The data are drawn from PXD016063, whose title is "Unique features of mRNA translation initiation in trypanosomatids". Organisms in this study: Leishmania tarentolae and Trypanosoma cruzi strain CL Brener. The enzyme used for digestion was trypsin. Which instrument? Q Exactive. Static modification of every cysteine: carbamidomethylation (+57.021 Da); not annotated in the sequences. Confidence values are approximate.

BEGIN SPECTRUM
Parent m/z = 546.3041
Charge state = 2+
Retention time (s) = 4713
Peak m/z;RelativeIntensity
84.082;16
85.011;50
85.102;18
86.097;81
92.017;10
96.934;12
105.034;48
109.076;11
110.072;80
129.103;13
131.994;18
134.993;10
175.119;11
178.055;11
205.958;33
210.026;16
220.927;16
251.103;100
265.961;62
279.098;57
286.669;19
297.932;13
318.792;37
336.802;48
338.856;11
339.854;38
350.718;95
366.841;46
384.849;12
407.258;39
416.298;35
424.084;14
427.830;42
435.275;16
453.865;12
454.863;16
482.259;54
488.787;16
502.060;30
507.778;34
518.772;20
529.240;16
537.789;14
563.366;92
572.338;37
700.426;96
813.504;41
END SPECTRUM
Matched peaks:
ion	m/z
a2	251.103
y5	700.426
y5++	350.718
y4	563.366
Imm-L/I	86.097
Imm-H	110.072
b2	279.098
y6	813.504
y6++	407.258
y3	416.298
Imm-K-NH3	84.082
b4	529.240
y7++	488.787
parent-NH3++	537.789
y1-H2O	129.103
Peptide: DYLHFIRK - 99%
PTMs: none; Chemical formula: C52H78N14O12; Measured neutral mass: 1090.594 Da; Residues whose order the peaks leave open: I6-K8